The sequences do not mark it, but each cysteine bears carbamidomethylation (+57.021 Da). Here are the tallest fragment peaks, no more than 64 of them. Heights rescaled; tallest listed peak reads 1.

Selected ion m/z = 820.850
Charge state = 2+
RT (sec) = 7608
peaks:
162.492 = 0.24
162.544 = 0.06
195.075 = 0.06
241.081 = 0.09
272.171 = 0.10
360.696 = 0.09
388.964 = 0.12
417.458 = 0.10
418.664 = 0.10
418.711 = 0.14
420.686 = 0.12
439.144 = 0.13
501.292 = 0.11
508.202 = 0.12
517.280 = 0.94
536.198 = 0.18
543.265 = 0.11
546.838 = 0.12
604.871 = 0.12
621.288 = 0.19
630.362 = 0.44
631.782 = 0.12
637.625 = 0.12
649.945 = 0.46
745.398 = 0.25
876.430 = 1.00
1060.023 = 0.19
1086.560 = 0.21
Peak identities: 517.280 y4 | 630.362 y5 | 745.398 y6 | 876.430 y7 | 1086.560 y9 | 241.081 b2-H2O
ID: EEES[Phospho]PIMDLPCLK 0.90
Mods: phosphorylation on S4
Chemical formula: C66H110N15O27PS2
Calculated monoisotopic mass: 1639.6875 Da
Matched intensity: 48%
Backbone bonds with an ion: 5 of 12
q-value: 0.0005
From protein: Microtubule-associated protein 1B-like isoform X1 (LOC113066880, A0A6P6ME03)
Location: 2916-2928
Residues the ladder does not order: E1-S4, P5-I6, P10-K13

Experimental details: This one is from Carassius carassius. The sample: material: brain; extract: phosphopeptides (TiO2 enrichment). Proteolysis: trypsin. The peptides were measured on Q Exactive.